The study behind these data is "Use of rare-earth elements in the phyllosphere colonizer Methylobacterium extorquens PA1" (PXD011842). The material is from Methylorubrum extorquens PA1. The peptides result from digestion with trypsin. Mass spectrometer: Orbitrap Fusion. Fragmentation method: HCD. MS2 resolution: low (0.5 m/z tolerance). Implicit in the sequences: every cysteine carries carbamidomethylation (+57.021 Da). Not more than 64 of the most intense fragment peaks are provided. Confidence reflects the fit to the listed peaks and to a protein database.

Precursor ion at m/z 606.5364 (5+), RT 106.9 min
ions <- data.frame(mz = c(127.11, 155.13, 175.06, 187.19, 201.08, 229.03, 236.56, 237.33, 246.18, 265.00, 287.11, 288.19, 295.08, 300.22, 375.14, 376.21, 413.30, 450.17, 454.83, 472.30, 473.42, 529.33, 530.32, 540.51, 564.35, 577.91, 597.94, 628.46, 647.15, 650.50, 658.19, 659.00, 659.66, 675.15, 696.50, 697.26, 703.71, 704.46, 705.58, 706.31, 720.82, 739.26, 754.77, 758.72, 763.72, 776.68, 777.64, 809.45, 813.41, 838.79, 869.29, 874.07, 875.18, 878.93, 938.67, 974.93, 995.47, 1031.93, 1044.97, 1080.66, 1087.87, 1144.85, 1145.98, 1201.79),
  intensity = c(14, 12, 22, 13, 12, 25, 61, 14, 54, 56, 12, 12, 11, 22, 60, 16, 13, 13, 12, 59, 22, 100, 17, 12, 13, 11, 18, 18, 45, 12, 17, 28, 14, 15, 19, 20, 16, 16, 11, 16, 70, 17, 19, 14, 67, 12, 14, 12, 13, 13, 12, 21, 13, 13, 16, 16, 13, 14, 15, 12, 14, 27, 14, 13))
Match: IDAIEAVTKHDVIAFLTHLAEIVGPEAR, probability 99%
PTMs: none
Neutral mass: 3027.646 Da
Annotated peaks: {"y1": 175.06, "y2": 246.18, "y3": 375.14, "y4": 472.30, "y4++": 236.56, "y5": 529.33, "y6": 628.46, "b3": 300.22, "b4": 413.30, "b8": 813.41, "b14++": 739.26, "b20+++": 720.82, "b21++": 1144.85, "b21+++": 763.72, "a2": 201.08, "b12++ or y12++": 647.15, "b13++ or y13++": 703.71, "y16++ or b16++": 869.29, "y19++ or b19++": 1044.97, "y3 M+1": 376.21, "y4 M+1": 473.42, "y5 M+1": 530.32}